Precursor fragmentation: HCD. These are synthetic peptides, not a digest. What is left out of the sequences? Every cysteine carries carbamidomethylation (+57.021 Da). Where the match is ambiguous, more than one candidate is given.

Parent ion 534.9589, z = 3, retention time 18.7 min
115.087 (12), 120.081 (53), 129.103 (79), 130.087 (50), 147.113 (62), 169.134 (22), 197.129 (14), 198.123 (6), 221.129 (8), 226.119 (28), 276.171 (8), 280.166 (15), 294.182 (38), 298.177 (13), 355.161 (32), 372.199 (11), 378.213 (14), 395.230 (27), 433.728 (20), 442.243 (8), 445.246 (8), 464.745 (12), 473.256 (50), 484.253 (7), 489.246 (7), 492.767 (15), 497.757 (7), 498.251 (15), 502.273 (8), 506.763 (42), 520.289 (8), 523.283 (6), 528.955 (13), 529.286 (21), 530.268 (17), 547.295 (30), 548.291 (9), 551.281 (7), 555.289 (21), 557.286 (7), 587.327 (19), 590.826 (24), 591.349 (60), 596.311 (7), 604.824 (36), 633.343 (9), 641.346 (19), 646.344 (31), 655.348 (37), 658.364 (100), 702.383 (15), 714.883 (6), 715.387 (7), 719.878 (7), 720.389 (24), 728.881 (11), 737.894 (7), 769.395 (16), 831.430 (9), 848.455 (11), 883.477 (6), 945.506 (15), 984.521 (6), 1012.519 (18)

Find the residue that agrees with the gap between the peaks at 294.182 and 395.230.
The gap is 101.048, which matches threonine (T), residue mass 101.048.

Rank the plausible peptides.
AGSRTGKPQEPVTFK (secure, 99%)

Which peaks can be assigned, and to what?
120.081: imm(F), 129.103: y1-18, 130.087: y1-17, 147.113: y1, 169.134: int. PV-28, 197.129: int. PV, 198.123: int. PQ-28, 226.119: int. PQ, 276.171: y2-18, 280.166: int. PVT-18, 294.182: y2, 298.177: int. PVT, 355.161: int. PQE, 372.199: b4, 378.213: b8^2, 395.230: y3, 433.728: b9-17^2, 442.243: b9^2, 445.246: int. PVTF, 464.745: y8-17^2, 497.757: b10-18^2, 498.251: b10-17^2, 502.273: a6, 506.763: b10^2, 528.955: p-18^3, 529.286: p-17^3, 530.268: b6, 551.281: int. PQEPV, 555.289: b11^2, 591.349: y5, 596.311: b12-17^2, 604.824: b12^2, 646.344: b13-18^2, 655.348: b13^2, 658.364: b7, 702.383: y6-18, 719.878: b14-18^2, 720.389: y6, 728.881: b14^2, 831.430: y7-17, 848.455: y7, 883.477: b9, 945.506: y8, 984.521: a10, 1012.519: b10

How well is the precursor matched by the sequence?
Against the calculated m/z of 534.9581, the error is +1.4 ppm.

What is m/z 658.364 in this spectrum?
Identity of m/z 658.364: b7 - the first 7 residues (AGSRTGK), charge 1+.

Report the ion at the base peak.
The identity of the m/z 658.364 peak is b7: the first 7 residues (AGSRTGK), charge 1+.

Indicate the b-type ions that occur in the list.
b4, b6, b7, b8, b9, b10, b11, b12, b13 and b14.